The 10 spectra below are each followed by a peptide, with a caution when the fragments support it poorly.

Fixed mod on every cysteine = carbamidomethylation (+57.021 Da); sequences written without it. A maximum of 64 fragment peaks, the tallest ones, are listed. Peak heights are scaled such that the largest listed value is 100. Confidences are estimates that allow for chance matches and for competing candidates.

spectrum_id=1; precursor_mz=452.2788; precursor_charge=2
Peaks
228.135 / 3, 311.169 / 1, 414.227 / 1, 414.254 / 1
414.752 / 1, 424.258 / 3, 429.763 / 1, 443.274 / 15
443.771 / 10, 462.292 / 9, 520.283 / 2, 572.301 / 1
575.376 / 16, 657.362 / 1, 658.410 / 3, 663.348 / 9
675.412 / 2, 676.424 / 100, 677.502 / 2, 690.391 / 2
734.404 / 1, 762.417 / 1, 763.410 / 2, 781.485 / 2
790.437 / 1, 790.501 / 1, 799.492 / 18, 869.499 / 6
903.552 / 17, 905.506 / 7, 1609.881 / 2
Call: NLTLTK[hydroxyisobutyryl]K
Confidence: moderate
Other candidates: NLTLTKK[hydroxyisobutyryl], very weak
Localization is not certain.
Interpreted peaks under the best match: 228.135 = b2, 311.169 = b3-H2O, 424.258 = b4-H2O, 443.274 = precursor-H2O 2+, 443.771 = precursor-NH3 2+, 462.292 = y3, 575.376 = y4, 658.410 = y5-H2O, 676.424 = y5, 903.552 = precursor

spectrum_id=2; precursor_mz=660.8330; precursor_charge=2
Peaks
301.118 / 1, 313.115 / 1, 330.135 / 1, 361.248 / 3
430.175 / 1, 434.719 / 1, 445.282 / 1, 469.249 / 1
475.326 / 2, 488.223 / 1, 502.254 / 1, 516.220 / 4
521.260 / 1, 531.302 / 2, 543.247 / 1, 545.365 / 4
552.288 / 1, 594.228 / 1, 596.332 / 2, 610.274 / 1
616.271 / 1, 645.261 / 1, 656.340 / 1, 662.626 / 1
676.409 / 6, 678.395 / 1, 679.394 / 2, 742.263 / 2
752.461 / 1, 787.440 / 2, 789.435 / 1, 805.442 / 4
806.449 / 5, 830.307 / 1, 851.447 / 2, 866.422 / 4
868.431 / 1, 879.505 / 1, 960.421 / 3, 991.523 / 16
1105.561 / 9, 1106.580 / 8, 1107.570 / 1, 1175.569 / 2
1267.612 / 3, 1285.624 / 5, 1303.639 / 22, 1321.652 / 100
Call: SQNWEMAIK[hydroxyisobutyryl]K
Confidence: moderate
Other candidates: SQNWEMAIKK[hydroxyisobutyryl], very weak
Localization is not certain.
Interpreted peaks under the best match: 313.115 = b3-NH3, 330.135 = b3, 361.248 = y2, 488.223 = a4, 516.220 = b4, 545.365 = y4, 645.261 = b5, 676.409 = y5, 787.440 = y6-H2O, 805.442 = y6, 830.307 = b7-NH3, 960.421 = b8, 991.523 = y7, 1105.561 = y8

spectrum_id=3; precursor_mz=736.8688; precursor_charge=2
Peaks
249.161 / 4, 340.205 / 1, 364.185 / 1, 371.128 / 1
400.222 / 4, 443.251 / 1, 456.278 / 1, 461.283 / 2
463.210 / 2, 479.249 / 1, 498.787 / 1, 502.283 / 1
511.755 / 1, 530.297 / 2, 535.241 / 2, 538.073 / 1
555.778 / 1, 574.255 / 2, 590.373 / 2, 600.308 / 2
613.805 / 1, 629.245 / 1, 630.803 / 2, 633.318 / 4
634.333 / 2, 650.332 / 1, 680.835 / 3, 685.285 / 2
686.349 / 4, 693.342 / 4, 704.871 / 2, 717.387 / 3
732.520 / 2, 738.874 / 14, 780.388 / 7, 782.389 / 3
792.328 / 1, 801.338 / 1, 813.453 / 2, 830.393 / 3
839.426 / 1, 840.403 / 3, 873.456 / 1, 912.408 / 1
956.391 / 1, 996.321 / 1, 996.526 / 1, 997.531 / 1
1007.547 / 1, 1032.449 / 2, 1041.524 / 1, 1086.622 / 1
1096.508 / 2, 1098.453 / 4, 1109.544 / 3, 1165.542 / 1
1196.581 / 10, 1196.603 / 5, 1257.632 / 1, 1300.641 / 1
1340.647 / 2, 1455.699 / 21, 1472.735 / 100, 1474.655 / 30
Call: LYSDK[hydroxyisobutyryl]FGSENVK
Confidence: weak
Interpreted peaks: 249.161 = a2, 364.185 = b3, 633.318 = y6, 693.342 = b5, 780.388 = y7, 840.403 = b6, 1109.544 = y9, 1196.581 = y10

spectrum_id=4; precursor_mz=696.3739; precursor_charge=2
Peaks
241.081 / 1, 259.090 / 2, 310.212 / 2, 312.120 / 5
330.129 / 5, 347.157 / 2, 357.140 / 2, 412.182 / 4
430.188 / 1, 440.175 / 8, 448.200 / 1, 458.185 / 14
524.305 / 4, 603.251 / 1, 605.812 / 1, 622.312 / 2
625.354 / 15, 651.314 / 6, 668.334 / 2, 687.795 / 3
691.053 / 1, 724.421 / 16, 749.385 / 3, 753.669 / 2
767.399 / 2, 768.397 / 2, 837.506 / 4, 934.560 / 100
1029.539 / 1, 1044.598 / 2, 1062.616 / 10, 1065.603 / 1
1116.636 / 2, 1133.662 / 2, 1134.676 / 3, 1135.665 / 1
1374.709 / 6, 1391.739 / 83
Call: EEAQPIVTK[hydroxyisobutyryl]YK
Confidence: strong
Bond coverage: 7 of 10 | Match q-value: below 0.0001
Interpreted peaks: 241.081 = b2-H2O, 259.090 = b2, 310.212 = internal PIV, 312.120 = b3-H2O, 330.129 = b3, 440.175 = b4-H2O, 458.185 = b4, 524.305 = y3, 625.354 = y4, 724.421 = y5, 749.385 = b7-H2O, 767.399 = b7, 837.506 = y6, 934.560 = y7, 1044.598 = y8-H2O, 1062.616 = y8, 1116.636 = y9-NH3, 1133.662 = y9, 1391.739 = precursor

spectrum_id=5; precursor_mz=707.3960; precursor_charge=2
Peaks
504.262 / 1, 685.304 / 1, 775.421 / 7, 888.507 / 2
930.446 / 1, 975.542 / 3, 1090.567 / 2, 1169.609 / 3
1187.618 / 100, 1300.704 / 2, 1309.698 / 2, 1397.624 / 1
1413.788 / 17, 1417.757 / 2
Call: LIPDSIGK[hydroxyisobutyryl]DIEK
Confidence: strong
Bond coverage: 6 of 11 | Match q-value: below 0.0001
Interpreted peaks: 775.421 = y6, 888.507 = y7, 975.542 = y8, 1090.567 = y9, 1169.609 = y10-H2O, 1187.618 = y10, 1300.704 = y11, 1413.788 = precursor

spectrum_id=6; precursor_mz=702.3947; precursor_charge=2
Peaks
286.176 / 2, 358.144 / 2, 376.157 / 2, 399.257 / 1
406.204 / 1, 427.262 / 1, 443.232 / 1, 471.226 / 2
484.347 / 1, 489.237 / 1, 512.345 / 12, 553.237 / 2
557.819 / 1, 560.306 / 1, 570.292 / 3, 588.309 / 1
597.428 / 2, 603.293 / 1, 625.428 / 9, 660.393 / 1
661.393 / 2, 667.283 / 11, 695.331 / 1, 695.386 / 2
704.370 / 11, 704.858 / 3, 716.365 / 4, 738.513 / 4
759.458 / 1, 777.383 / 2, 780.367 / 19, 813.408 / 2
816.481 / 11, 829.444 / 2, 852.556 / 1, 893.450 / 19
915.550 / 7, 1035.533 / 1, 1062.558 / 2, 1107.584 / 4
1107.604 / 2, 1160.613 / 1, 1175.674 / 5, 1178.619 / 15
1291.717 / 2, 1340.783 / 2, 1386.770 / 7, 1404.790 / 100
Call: EVM[Oxidation]IVGVGEK[hydroxyisobutyryl]IK
Confidence: very weak
Other candidates: EVM[Oxidation]IVGVGEKIK[hydroxyisobutyryl], very weak
Localization is not certain.
Interpreted peaks under the best match: 358.144 = b3-H2O, 376.157 = b3, 471.226 = b4-H2O, 489.237 = b4, 570.292 = b5-H2O, 588.309 = b5, 660.393 = y5, 759.458 = y6, 816.481 = y7, 915.550 = y8, 1175.674 = y10

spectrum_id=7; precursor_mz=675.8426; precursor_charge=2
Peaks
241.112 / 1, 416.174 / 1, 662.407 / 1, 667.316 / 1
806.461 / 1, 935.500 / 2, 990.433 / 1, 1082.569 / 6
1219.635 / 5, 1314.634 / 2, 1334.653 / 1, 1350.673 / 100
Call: MHFESGSTLK[hydroxyisobutyryl]K
Confidence: strong
Bond coverage: 6 of 10 | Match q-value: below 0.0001
Interpreted peaks: 241.112 = a2, 416.174 = b3, 662.407 = y5, 806.461 = y7, 935.500 = y8, 990.433 = b9, 1082.569 = y9, 1219.635 = y10, 1350.673 = precursor

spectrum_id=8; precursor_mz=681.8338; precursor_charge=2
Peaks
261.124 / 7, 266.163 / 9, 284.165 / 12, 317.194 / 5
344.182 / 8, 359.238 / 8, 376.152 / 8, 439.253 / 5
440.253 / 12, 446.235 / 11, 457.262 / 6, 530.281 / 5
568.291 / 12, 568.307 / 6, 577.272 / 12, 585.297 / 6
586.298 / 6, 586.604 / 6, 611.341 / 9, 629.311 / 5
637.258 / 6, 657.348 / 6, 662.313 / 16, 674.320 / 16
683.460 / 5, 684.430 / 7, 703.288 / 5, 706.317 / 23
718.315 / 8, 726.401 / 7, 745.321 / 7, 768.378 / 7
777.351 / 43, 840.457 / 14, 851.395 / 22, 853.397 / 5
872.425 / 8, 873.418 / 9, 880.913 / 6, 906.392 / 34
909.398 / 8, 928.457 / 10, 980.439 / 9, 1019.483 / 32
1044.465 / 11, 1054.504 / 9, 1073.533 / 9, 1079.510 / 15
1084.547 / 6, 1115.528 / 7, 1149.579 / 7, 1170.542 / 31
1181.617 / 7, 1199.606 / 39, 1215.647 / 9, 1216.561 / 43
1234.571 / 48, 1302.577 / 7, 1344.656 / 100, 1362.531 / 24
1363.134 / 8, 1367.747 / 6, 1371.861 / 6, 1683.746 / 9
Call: EK[hydroxyisobutyryl]LEAEMEAAR
Confidence: strong
Bond coverage: 7 of 10 | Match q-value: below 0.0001
Interpreted peaks: 317.194 = y3, 344.182 = b2, 439.253 = b3-H2O, 446.235 = y4, 457.262 = b3, 568.291 = b4-H2O, 577.272 = y5, 586.298 = b4, 657.348 = b5, 706.317 = y6, 768.378 = b6-H2O, 777.351 = y7, 906.392 = y8, 1019.483 = y9, 1170.542 = b10-H2O

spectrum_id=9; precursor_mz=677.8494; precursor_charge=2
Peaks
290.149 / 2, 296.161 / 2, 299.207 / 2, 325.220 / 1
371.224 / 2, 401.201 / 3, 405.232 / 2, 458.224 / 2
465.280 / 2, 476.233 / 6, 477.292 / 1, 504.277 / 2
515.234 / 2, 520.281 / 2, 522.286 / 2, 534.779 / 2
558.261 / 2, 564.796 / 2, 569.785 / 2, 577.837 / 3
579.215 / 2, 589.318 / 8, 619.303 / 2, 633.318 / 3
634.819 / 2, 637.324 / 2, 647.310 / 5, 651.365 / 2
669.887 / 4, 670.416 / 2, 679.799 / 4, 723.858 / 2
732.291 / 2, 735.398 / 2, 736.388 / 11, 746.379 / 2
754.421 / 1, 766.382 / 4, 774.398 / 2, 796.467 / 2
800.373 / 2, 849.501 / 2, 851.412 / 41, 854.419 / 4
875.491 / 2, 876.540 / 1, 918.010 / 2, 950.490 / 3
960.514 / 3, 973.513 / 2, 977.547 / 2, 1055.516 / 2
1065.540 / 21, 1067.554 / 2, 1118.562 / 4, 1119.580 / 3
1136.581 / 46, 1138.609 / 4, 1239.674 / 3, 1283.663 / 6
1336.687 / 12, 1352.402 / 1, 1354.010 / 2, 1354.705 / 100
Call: AFAK[hydroxyisobutyryl]DFLAEEK
Confidence: strong
Bond coverage: 8 of 10 | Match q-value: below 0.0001
Interpreted peaks: 290.149 = b3, 401.201 = internal AK[hydroxyisobutyryl]D, 458.224 = y4-H2O, 476.233 = y4, 504.277 = b4, 589.318 = y5, 619.303 = b5, 633.318 = y10-H2O 2+, 736.388 = y6, 766.382 = b6, 851.412 = y7, 950.490 = b8, 1065.540 = y8, 1118.562 = y9-H2O, 1136.581 = y9, 1283.663 = y10

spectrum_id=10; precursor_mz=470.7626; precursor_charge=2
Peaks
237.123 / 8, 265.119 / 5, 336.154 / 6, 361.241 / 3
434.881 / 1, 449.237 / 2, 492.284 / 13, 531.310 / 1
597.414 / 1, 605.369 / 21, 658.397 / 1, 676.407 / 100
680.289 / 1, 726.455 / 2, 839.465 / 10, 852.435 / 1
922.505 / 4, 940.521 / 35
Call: TYALMK[hydroxyisobutyryl]K
Confidence: strong
Bond coverage: 5 of 6 | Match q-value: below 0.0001
Interpreted peaks: 237.123 = a2, 265.119 = b2, 336.154 = b3, 361.241 = y2, 449.237 = b4, 492.284 = y3, 605.369 = y4, 676.407 = y5, 839.465 = y6

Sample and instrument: Species: Mus musculus. For digestion, trypsin was used. The measurements were made on timsTOF Pro. Charge deconvolution was applied to those fragments whose charge was readable.